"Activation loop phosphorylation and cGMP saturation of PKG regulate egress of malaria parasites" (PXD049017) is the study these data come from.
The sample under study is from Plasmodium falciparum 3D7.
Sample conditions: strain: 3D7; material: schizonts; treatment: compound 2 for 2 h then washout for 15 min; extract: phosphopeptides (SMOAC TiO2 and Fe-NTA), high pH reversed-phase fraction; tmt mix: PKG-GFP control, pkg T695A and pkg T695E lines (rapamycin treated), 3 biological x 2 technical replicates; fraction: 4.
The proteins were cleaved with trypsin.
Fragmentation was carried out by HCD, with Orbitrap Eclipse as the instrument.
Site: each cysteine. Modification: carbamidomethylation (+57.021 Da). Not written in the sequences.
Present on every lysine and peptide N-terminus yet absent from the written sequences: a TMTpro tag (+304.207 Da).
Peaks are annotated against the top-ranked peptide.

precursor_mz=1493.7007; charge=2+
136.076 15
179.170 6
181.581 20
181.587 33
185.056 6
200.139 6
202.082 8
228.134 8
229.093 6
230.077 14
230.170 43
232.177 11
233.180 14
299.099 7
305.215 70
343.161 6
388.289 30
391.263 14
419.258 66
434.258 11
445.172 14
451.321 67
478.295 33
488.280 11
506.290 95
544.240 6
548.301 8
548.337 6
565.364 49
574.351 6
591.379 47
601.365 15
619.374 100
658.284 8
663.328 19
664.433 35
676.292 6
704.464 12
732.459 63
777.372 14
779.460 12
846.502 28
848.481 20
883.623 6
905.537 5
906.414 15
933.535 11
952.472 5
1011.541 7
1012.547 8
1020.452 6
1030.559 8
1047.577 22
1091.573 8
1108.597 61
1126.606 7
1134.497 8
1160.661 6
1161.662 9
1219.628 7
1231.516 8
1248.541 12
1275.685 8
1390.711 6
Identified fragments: 136.08 -> imm. Y | 200.14 -> int. IN-CO | 202.08 -> int. NS | 228.13 -> int. IN | 305.22 -> cleaved tag | 343.16 -> int. NID | 391.26 -> a1 | 419.26 -> b1 | 451.32 -> y1 | 478.30 -> a2 | 488.28 -> b2-H2O | 506.29 -> b2 | 548.34 -> y2-NH3 | 565.36 -> y2 | 591.38 -> a3 | 601.37 -> b3-H2O | 619.37 -> b3 | 664.43 -> y3 | 704.46 -> a4 | 732.46 -> b4 | 779.46 -> y4 | 846.50 -> b5 | 848.48 -> y5-H3PO4 | 905.54 -> a6 | 933.54 -> b6 | 1011.54 -> y6-H3PO4 | 1012.55 -> y6-H3PO4 iso1 | 1030.56 -> b7-NH3 | 1047.58 -> b7 | 1108.60 -> y7-H3PO4 | 1160.66 -> b8 | 1275.69 -> b9 | 1390.71 -> b10
Shortlist:
#1 NSLINSNIDDCTEPYS[+79.9663]DVNK 99%
Molecular formula: C110[13C]14H199N28[15N]4O48PS; Calculated mass: 2985.3924 Da; Precursor mass error: -1.9 ppm; Backbone bonds with an ion: 14 of 19; Protein's organism: Plasmodium falciparum; Residues whose order the peaks leave open: C11-S16